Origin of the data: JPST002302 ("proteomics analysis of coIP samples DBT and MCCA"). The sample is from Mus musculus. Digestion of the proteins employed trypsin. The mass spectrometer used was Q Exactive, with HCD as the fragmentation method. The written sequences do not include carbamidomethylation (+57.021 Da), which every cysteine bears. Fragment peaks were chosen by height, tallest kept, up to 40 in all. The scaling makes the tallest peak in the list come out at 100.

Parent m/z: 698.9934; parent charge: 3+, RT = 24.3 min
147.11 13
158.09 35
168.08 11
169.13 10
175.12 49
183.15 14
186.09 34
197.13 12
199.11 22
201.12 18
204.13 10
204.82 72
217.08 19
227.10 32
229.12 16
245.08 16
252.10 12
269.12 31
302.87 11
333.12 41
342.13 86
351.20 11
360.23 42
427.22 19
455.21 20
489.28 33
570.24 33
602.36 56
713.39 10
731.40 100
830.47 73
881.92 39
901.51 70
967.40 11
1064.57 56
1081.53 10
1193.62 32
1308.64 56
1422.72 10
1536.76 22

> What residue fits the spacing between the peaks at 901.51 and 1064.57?
The separation is 163.06, consistent with tyrosine (Y) at residue mass 163.06.

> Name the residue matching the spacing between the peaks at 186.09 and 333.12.
A residue mass of 147.04, that of methionine (M) with oxidation, matches the observed gap of 147.03.

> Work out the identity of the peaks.
175.12 y1 +R, 360.23 y3 +GK, 489.28 y4 +E, 602.36 y5 +I, 731.40 y6 +E, 830.47 y7 +V, 901.51 y8 +A, 1064.57 y9 +Y, 1193.62 y10 +E, 1308.64 y11 +D, 1536.76 y13 +DI, 881.92 y15^2 +PE, 186.09 b2 +NA, 333.12 b3 +M(+15.99), 713.39 y6-18, 168.08 b2-18, 269.12 b3-64, 967.40 b9-64, 158.09 a2, 199.11 int PE-28, 201.12 int DI-28, 217.08 int ED-28, 227.10 int PE, 229.12 int DI, 245.08 int ED, 342.13 int PED, 455.21 int PEDI, 570.24 int PEDID

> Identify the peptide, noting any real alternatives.
NAM(+15.99)PEDIDEYAVEIEGKR (0.99)